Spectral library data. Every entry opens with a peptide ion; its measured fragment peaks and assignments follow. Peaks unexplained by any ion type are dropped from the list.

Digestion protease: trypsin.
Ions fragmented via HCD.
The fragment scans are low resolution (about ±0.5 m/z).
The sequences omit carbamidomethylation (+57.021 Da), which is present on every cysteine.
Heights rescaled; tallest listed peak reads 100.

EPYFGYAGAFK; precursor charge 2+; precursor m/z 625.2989
  120.01 | 37 imm. F
  129.04 | 19 y1-H2O
  136.10 | 100 imm. Y
  147.10 | 12 y1
  199.09 | 6 a2
  209.07 | 18 b2-H2O
  247.06 | 3 y5(2+)
  276.13 | 7 y2-H2O
  294.12 | 20 y2
  365.18 | 7 y3
  372.09 | 6 b3-H2O
  422.21 | 17 y4
  493.19 | 18 y5
  494.17 | 3 y5 isotope
  519.09 | 3 b4-H2O
  576.13 | 3 b5-H2O
  656.23 | 9 y6
  713.28 | 44 y7
  860.33 | 23 y8
  861.35 | 8 y8 isotope
  1023.40 | 10 y9
  1024.42 | 3 y9 isotope
Chance of being right: 99%